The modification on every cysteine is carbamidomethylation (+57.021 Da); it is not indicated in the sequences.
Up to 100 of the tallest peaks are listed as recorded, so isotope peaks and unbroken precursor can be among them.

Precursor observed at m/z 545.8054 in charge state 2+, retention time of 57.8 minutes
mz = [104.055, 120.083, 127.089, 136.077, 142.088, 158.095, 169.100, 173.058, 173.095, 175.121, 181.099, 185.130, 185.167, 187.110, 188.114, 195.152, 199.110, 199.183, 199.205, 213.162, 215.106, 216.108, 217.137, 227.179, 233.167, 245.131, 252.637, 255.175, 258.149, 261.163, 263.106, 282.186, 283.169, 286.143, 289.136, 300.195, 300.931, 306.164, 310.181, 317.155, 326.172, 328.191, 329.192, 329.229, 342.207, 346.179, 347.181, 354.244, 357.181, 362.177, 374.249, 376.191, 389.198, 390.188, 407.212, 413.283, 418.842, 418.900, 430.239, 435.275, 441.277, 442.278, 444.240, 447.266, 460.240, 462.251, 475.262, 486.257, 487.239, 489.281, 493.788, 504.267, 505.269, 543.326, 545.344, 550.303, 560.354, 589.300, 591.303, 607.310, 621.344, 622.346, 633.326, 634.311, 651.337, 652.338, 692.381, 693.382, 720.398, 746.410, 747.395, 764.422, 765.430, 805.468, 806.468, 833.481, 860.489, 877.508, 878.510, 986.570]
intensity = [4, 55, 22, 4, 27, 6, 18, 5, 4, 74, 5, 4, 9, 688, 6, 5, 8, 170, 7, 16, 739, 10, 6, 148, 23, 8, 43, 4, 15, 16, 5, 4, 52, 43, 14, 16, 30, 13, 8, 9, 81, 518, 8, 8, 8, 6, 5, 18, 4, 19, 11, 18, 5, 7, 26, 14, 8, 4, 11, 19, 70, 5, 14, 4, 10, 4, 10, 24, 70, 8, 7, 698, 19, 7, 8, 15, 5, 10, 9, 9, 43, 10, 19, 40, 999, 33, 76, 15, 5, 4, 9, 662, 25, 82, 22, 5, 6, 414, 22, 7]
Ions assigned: immonium F = 120.083 | y1-NH3 = 158.095 | b2 = 173.058 | y1 = 175.121 | a3 = 258.149 | b3 = 286.143 | y3 = 435.275 | y4 = 550.303 | y5 = 621.344 | y5 isotope = 622.346 | y6 = 692.381 | y6 isotope = 693.382 | y7 = 805.468 | y7 isotope = 806.468
Peptide candidates:
1. DGILAADFLR (90%)
Modifications: none
Elemental formula: C49H79N13O15
Calculated mass: 1089.5819 Da
Backbone bonds with an ion: 7 of 9
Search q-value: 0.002
Observed mass: 1089.596 Da
Probably co-isolated: DVLLFPTMR, charge 2, m/z 546.31; its peaks: b2 = 215.106 | y2 = 306.164 | b3 = 328.191 | y3 = 407.212 | b4 = 441.277 | y4 = 504.267 | y5 = 651.337 | y6 = 764.422 | y7 = 877.508

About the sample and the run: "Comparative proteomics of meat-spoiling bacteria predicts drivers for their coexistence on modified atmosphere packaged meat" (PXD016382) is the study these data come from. Conditions of this sample: material: bacterial cells; medium: meat simulation medium; time: exponential growth phase. Proteolytic enzyme: trypsin. Tandem mass spectra were obtained on Q Exactive HF-X by means of HCD fragmentation.